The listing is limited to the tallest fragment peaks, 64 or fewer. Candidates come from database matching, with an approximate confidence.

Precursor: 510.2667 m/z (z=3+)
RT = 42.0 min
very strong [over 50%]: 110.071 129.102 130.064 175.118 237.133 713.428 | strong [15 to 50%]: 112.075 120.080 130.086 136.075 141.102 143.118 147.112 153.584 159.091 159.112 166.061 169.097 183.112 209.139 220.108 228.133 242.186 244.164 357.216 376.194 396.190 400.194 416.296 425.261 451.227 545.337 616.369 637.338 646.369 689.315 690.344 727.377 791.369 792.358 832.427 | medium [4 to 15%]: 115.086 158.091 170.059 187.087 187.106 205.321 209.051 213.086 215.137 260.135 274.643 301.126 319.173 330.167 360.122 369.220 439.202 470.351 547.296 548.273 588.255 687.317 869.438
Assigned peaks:
m/z 175.118: y(1) +R
m/z 416.296: y(3) +LK
m/z 545.337: y(4) +E
m/z 616.369: y(5) +A
m/z 713.428: y(6) +P
m/z 357.216: y(6)^2+
m/z 237.133: b(2) +VH
m/z 400.194: b(3) +Y
m/z 687.317: b(5) +TW
m/z 158.091: y(1)-NH3
m/z 209.139: a(2)
m/z 588.255: int. HYTW
m/z 110.071: imm H
m/z 136.075: imm Y
m/z 159.091: imm W
Best candidate: VHYTWEPAELKR, secure, 99%
Modifications: none
Elemental formula: C71H105N19O19
Error: -3.4 ppm
Explained intensity: 38%
Bonds covered: 8 of 11
Protein match: UDP-glucose/GDP-mannose dehydrogenase family protein (NITMOv2_3370, A0A0K2GGL3)

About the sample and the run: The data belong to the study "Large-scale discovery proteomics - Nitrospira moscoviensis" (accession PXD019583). The sample was sourced from Nitrospira moscoviensis. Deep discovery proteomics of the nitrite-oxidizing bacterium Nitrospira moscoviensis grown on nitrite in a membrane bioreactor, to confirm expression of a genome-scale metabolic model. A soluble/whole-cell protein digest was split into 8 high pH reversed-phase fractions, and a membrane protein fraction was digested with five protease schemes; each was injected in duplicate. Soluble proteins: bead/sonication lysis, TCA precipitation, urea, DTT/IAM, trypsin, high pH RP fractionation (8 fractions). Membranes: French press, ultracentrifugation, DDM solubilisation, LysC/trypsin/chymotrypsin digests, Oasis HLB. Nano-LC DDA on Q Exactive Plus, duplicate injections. Recorded for this sample: run type: fraction series; strain: M-1; genome: NZ_CP011801.1; material: cells; medium: NOB mineral salts medium with nitrite; setting: membrane bioreactor, steady state; extract: soluble protein fraction, high pH reversed-phase fractionated; fraction: high pH fraction 4. Protein cleavage by trypsin.